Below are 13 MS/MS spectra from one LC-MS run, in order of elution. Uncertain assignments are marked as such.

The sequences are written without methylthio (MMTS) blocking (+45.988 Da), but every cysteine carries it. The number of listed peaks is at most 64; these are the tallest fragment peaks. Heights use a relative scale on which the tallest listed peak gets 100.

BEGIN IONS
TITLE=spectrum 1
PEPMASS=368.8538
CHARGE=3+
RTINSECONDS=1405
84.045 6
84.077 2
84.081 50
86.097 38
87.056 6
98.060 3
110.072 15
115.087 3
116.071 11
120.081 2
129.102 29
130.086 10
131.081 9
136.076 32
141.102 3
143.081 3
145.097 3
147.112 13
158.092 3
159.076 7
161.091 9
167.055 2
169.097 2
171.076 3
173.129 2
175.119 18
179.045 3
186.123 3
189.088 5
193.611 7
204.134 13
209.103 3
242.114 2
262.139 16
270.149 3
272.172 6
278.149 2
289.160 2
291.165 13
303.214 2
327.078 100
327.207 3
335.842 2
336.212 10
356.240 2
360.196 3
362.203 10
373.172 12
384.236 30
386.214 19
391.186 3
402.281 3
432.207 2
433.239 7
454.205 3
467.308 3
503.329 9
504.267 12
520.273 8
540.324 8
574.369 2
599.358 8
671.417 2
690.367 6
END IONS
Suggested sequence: NM(+15.99)GDPATVKR 0.90
Organism: Saccharomyces cerevisiae
Precursor neutral mass: 1103.540 Da
Peak labels: imm(K-NH3) 84.08, a1 87.06, y1-NH3 158.09, y1 175.12, y2 303.21, y6-H2O^2+ 327.21, y6^2+ 336.21, y3 402.28, y4 503.33, y5 574.37, y6 671.42

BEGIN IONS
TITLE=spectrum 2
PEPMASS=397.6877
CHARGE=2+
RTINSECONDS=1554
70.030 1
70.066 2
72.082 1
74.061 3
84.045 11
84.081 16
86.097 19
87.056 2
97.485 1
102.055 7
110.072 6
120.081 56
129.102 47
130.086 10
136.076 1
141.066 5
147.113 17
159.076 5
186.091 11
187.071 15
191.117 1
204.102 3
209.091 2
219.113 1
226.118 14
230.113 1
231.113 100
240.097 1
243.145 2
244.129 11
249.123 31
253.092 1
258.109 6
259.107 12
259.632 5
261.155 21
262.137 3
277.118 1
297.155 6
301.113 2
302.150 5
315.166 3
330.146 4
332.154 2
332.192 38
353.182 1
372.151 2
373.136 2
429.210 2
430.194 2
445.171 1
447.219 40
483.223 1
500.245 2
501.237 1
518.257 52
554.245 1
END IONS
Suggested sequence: EFADANK 0.99
Organism: Saccharomyces cerevisiae
Precursor neutral mass: 793.361 Da
Peak labels: imm(E-H2O) 84.05, imm(K-NH3) 84.08, imm(N) 87.06, a1 102.06, imm(F) 120.08, y1-H2O 129.10, y1-NH3 130.09, y1 147.11, AD-CO internal 159.08, AD internal 187.07, FA-CO internal 191.12, FA internal 219.11, y2-H2O 243.15, y2-NH3 244.13, a2 249.12, ADA internal 258.11, b2-H2O 259.11, y5^2+ 259.63, y2 261.16, b2 277.12, DAN internal 301.11, y3-NH3 315.17, b3-H2O 330.15, y3 332.19, ADAN internal 372.15, y4-H2O 429.21, y4-NH3 430.19, b4-H2O 445.17, y4 447.22, y5-H2O 500.25, y5 518.26

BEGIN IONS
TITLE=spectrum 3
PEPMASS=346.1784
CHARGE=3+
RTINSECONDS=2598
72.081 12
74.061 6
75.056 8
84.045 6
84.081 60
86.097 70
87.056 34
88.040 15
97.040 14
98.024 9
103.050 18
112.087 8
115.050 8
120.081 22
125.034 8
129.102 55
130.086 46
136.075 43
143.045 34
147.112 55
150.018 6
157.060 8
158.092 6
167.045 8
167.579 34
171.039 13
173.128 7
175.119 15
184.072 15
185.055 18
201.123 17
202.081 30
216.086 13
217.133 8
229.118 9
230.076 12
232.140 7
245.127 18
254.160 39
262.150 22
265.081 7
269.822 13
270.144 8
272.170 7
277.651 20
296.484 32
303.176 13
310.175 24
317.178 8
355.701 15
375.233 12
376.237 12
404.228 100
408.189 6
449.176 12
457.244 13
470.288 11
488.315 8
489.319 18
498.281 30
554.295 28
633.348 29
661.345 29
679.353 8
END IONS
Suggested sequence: NDPRPFYK 0.99
Organism: Saccharomyces cerevisiae
Precursor neutral mass: 1035.513 Da
Peak labels: y1^2+ 74.06, imm(K-NH3) 84.08, a1 87.06, imm(D) 88.04, imm(R-NH3) 112.09, imm(F) 120.08, y1-H2O 129.10, y1-NH3 130.09, imm(Y) 136.08, y1 147.11, a2 202.08, b2 230.08, y6^3+ 269.82, y4^2+ 277.65, y2 310.18, y5^2+ 355.70, y6^2+ 404.23, PFY internal 408.19, y3 457.24, PRPF internal 498.28, y4 554.30, PRPFY internal 661.35

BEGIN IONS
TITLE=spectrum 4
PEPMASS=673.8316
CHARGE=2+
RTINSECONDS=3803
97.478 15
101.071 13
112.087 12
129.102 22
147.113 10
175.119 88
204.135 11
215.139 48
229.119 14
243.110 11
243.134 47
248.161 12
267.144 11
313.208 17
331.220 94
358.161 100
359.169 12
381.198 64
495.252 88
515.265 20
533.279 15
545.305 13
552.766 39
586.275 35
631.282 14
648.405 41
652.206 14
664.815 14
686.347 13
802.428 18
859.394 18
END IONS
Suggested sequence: LEDIDIDSDRR 0.99
Organism: Saccharomyces cerevisiae
Precursor neutral mass: 1345.649 Da
Peak labels: imm(R-NH3) 112.09, y1 175.12, a2 215.14, DI internal 229.12, b2 243.13, y2-H2O 313.21, y2 331.22, b3 358.16, SDR internal 359.17, y6^2+ 381.20, y8^2+ 495.25, y4-H2O 515.27, y4 533.28, y9^2+ 552.77, b5 586.28, y5-NH3 631.28, y7-NH3 859.39

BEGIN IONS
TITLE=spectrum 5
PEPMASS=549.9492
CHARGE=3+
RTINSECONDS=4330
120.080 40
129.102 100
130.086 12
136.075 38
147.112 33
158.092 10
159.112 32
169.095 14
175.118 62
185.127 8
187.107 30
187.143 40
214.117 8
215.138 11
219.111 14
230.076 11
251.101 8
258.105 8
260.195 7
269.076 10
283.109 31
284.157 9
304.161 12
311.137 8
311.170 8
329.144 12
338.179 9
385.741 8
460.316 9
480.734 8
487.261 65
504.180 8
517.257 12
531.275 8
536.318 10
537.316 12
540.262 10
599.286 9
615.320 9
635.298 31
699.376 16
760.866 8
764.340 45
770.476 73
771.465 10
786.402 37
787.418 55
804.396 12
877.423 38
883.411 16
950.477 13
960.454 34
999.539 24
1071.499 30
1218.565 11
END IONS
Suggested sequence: KSTLFGHLETTEER 0.99
Organism: Saccharomyces cerevisiae
Precursor neutral mass: 1646.826 Da
Peak labels: imm(F) 120.08, y1-NH3 158.09, y1 175.12, y2 304.16, y5 635.30, y6 764.34, y7 877.42, y9 1071.50, y10 1218.57

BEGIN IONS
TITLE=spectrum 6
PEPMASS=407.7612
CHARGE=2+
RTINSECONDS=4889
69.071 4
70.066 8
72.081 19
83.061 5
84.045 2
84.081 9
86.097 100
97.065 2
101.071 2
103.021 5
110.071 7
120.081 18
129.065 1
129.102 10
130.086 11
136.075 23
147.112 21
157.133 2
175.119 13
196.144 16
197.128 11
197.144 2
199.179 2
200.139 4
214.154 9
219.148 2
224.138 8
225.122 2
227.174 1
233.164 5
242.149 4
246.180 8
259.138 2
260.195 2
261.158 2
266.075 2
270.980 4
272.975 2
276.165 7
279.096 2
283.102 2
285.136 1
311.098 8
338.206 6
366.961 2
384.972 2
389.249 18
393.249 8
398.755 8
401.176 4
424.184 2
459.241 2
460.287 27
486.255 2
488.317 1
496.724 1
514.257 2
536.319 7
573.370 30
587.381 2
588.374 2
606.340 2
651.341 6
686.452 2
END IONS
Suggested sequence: QLLALTR 0.99
Organism: Saccharomyces cerevisiae
Precursor neutral mass: 813.508 Da
Peak labels: imm(Q-NH3) 84.05, imm(L/I) 86.10, a1 101.07, y1 175.12, LL-CO internal 199.18, a2 214.15, b2-H2O 224.14, b2-NH3 225.12, LL internal 227.17, b2 242.15, y2-NH3 259.14, y2 276.17, b3-NH3 338.21, y3 389.25, p-H2O^2+ 398.76, y4 460.29, y5 573.37, y6 686.45

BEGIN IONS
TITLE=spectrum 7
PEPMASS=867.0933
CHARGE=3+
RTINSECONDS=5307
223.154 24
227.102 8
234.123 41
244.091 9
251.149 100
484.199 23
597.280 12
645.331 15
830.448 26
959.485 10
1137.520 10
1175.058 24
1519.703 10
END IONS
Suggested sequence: LHPEEQISFTSEEIEGKPTHYK 0.60
Precursor neutral mass: 2598.258 Da
Peak labels: a2 223.15, PE internal 227.10, b2 251.15, PEEQ internal 484.20, PEEQI internal 597.28, y5 645.33, y7 830.45, y8 959.49, y20^2+ 1175.06

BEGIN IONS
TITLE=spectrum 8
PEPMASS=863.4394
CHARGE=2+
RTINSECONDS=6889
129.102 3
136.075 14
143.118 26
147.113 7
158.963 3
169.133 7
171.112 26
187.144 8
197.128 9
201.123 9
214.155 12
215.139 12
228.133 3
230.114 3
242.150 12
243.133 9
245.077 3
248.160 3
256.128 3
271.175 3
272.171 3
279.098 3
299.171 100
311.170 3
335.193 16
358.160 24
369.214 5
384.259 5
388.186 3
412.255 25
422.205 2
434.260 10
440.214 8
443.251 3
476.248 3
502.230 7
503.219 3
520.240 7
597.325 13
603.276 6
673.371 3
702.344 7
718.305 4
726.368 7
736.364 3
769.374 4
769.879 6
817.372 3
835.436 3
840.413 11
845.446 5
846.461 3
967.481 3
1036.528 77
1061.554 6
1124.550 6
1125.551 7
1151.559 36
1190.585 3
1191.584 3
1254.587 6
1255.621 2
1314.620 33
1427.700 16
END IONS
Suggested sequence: AVQLYDPVNEYVSTK 0.99
Organism: Saccharomyces cerevisiae
Precursor neutral mass: 1724.864 Da
Peak labels: y1-H2O 129.10, imm(Y) 136.08, a2 143.12, y1 147.11, PV-CO internal 169.13, b2 171.11, PV internal 197.13, QL-CO internal 214.16, VQ internal 228.13, QL internal 242.15, y2 248.16, a3 271.18, YD internal 279.10, b3 299.17, PVN internal 311.17, y3 335.19, a4 384.26, b4 412.26, y4 434.26, PVNE internal 440.21, QLYD internal 520.24, y5 597.33, PVNEY internal 603.28, PVNEYV internal 702.34, y6 726.37, y13-NH3^2+ 769.88, y7 840.41, y9 1036.53, y10 1151.56, y11 1314.62, y12 1427.70

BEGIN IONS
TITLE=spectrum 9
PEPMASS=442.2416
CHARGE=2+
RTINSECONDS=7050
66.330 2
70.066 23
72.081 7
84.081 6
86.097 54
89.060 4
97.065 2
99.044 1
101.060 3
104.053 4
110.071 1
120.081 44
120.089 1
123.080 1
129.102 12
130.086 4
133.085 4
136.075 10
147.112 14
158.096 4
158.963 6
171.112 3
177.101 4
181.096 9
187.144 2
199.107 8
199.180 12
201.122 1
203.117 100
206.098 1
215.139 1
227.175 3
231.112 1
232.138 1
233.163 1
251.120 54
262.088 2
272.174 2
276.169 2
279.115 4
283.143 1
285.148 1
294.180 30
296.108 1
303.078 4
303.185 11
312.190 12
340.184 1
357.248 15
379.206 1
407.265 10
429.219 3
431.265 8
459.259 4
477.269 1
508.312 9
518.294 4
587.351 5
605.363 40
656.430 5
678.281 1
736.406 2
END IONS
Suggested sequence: FMPTLFK 0.99
Organism: Saccharomyces cerevisiae
Precursor neutral mass: 882.469 Da
Peak labels: imm(P) 70.07, imm(K-NH3) 84.08, imm(L/I) 86.10, imm(M) 104.05, imm(F) 120.08, y1-H2O 129.10, y1-NH3 130.09, y1 147.11, PT-CO internal 171.11, PT-H2O internal 181.10, TL-CO internal 187.14, PT internal 199.11, TL internal 215.14, a2 251.12, y2-H2O 276.17, b2 279.12, y2 294.18, y5^2+ 303.19, PTL internal 312.19, y3 407.27, PTLF internal 459.26, y4 508.31, y5-H2O 587.35, y5 605.36, y6 736.41

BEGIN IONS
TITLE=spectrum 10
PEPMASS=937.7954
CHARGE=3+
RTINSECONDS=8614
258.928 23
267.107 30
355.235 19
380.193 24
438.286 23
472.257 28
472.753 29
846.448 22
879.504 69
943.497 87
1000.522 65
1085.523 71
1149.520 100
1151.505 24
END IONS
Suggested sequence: EHLPAATM(+15.99)DNVQILICGPPAM(+15.99)VASVR 0.60
Precursor neutral mass: 2810.364 Da
Peak labels: b2 267.11, QIL internal 355.24, b3 380.19, y9^2+ 472.26, y8 846.45, y9-CH4SO 879.50, y9 943.50, y10 1000.52, y11-CH4SO 1085.52, y11 1149.52

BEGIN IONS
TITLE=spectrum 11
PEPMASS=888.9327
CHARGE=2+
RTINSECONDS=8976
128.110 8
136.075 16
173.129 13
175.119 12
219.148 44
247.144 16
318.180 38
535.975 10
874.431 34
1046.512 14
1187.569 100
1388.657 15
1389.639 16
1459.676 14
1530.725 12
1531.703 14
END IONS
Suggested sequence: FVAASNPSEYFEFIR 0.90
Organism: Saccharomyces cerevisiae
Precursor neutral mass: 1775.851 Da
Peak labels: imm(Y) 136.08, y1 175.12, a2 219.15, b2 247.14, b3 318.18, y6 874.43, y9 1187.57, y11 1388.66, y12 1459.68, y13 1530.73

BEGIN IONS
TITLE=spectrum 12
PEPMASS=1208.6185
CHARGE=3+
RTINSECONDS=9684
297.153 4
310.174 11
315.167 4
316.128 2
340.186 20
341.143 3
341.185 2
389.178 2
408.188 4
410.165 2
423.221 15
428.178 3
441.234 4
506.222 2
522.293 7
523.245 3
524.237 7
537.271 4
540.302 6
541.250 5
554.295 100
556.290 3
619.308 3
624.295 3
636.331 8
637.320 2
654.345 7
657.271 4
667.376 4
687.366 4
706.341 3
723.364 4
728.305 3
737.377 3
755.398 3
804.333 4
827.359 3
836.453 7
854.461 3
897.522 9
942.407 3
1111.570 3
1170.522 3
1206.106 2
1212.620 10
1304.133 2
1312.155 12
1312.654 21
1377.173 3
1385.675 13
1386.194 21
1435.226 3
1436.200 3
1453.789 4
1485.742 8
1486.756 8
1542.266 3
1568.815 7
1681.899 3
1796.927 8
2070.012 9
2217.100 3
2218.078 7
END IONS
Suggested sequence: LSNPELTVFPDSLEDAVDIDKITSQQTIPFYK 0.99
Organism: Saccharomyces cerevisiae
Precursor neutral mass: 3622.834 Da
Peak labels: b3-H2O 297.15, y2 310.17, b3 315.17, PEL internal 340.19, NPE internal 341.14, PFY internal 408.19, SNPE internal 428.18, PELT internal 441.23, b5-H2O 523.25, b5-NH3 524.24, y4-NH3 537.27, PELTV internal 540.30, b5 541.25, y4 554.30, y9^2+ 556.29, b6-H2O 636.33, b6-NH3 637.32, b6 654.35, PDSLED internal 657.27, y5 667.38, PELTVF internal 687.37, b7-H2O 737.38, b7 755.40, b8-H2O 836.45, b8 854.46, y9 1111.57, y21^2+ 1206.11, y10 1212.62, y23^2+ 1312.16, y23^2+ isotope 1312.65, y24-NH3^2+ 1377.17, y24^2+ 1385.68, y25^2+ 1435.23, y12 1453.79, y26^2+ 1485.74, y27^2+ 1542.27, y13 1568.82, y14 1681.90, y15 1796.93

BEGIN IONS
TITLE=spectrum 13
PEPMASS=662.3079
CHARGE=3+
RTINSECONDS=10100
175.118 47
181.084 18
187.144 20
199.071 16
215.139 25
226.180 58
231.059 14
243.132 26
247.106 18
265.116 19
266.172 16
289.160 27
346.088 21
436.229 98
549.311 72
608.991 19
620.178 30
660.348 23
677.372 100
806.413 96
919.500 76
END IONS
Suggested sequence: EYDDDVSEILEQLFNR 0.90
Organism: Saccharomyces cerevisiae
Precursor neutral mass: 1983.902 Da
Peak labels: y1 175.12, EI-CO internal 215.14, DD internal 231.06, EI internal 243.13, a2 265.12, y2 289.16, DDD internal 346.09, y3 436.23, y4 549.31, b5-H2O 620.18, y5-NH3 660.35, y5 677.37, y6 806.41, y7 919.50

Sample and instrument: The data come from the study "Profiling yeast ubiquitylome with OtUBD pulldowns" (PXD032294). The origin of the sample is Saccharomyces cerevisiae. Experimental condition: material: whole cell lysate, affinity pulldown eluate; medium: YPD; time: mid-exponential phase. Digestion was done with trypsin. Spectra were acquired on Q Exactive.